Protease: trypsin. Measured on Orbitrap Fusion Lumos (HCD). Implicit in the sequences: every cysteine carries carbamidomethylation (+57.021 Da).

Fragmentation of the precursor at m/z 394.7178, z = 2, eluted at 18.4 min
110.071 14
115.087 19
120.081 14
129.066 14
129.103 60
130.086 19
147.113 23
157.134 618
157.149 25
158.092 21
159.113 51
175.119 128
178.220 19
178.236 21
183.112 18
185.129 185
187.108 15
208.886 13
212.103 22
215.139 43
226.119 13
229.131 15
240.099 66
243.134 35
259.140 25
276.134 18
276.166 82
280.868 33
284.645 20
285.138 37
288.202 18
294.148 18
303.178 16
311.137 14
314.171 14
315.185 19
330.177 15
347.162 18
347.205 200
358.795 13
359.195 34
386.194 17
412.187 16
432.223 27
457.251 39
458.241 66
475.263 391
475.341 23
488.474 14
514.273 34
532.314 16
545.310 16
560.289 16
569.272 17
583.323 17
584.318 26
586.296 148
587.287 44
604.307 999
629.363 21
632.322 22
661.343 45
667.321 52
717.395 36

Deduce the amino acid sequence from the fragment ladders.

Precursor at m/z 394.7178 and 2+, hence neutral mass 787.421 Da.

y fragments, read from the C-terminus, starting with one water and one proton (19.018):
y1 175.119: +156.101 = R
y2 276.166: +101.047 = T
y3 347.205: +71.039 = A
y4 475.263: +128.058 = Q
y5 604.307: +129.044 = E
y6 717.395: +113.088 = L/I
Step from the last y ion to MH+: 71.03 = A

b-ion series, N-terminus onward, starting at 1.007 (a proton):
b2 185.129: +184.122 = a gap consistent with A + L/I
b3 314.171: +129.042 = E

The assignment is ALEQATR, and calculation gives its mass as 787.419 Da. The mass differences alone cannot distinguish L from I.

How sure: 99%
Fragment matches:
ion	m/z
y1	175.119
y2	276.166
y3	347.205
y4	475.263
y5	604.307
y6	717.395
y6 2+	359.195
b2	185.129
b3	314.171
y1-NH3	158.092
y2-NH3	259.140
y3-NH3	330.177
y4-H2O	457.251
y4-NH3	458.241
y4-H2O 2+	229.131
y5-H2O	586.296
y5-NH3	587.287
y5-NH3 2+	294.148
a2	157.134
internal-LE-CO	215.139
internal-LE	243.134